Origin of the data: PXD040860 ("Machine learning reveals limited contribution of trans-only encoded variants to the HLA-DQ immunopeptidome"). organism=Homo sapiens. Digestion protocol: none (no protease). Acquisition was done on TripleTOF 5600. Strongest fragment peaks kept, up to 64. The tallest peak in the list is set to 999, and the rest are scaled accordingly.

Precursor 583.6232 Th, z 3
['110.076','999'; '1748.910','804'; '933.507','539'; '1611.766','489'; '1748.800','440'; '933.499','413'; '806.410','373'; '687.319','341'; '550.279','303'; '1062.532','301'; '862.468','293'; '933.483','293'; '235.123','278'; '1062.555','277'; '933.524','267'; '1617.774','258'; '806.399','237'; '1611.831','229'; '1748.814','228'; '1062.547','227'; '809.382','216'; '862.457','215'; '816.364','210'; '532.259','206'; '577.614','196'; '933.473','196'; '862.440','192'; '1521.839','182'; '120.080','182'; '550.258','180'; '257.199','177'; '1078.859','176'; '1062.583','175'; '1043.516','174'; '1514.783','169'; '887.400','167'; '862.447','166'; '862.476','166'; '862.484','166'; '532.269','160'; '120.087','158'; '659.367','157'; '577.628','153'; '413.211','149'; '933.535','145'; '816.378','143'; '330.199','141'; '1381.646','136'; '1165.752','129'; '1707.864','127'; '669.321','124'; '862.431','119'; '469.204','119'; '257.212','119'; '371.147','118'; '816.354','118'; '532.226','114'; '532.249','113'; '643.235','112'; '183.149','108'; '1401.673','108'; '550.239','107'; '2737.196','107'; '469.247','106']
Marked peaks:
235.123	b2
330.199	b3-H2O
532.249	b5-H2O
550.258	b5
577.614	precursor-H2O^3+
669.321	b6-H2O
687.319	b6
806.399	y14^2+
809.382	b14^2+
816.364	b7
862.457	y7
887.400	b8
933.499	y8
1062.547	y9
1401.673	y12
1611.766	y14
1617.774	b14
Call: HPISDHEATLRCWAL (50%); or HPLSDHEATLRCWAL (50%)
The I/L forms fit the peaks equally well.
Observed mass: 1747.848 Da